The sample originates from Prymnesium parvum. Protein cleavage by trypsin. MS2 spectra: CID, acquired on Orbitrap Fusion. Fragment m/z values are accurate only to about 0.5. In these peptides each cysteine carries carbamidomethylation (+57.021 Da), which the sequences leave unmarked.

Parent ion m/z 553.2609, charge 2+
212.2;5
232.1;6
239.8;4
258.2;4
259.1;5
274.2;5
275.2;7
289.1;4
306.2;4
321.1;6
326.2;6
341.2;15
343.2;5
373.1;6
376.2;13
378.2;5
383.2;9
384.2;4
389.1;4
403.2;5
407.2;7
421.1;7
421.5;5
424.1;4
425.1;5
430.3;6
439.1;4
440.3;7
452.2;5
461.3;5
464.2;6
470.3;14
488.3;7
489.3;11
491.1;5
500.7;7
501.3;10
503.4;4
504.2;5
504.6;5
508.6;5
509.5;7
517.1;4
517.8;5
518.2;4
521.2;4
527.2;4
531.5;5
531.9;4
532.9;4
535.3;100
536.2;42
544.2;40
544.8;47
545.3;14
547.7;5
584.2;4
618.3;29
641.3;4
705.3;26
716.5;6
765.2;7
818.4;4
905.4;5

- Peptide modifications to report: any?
  No, none to report.

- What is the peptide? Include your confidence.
  EASLSGGGASNR
Probability correct: 99%

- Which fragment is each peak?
  376.2 → y3
504.2 → y5
618.3 → y7
705.3 → y8
818.4 → y9
905.4 → y10
488.3 → b5
430.3 → y4-NH3
383.2 → b4-H2O
470.3 → b5-H2O
584.2 → b7-H2O
641.3 → b8-H2O
373.1 → a4
544.2 → parent-H2O(2+)

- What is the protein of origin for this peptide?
  PH domain-containing protein (AB1Y20_021500, A0AB34JIW0), residues 130 to 141.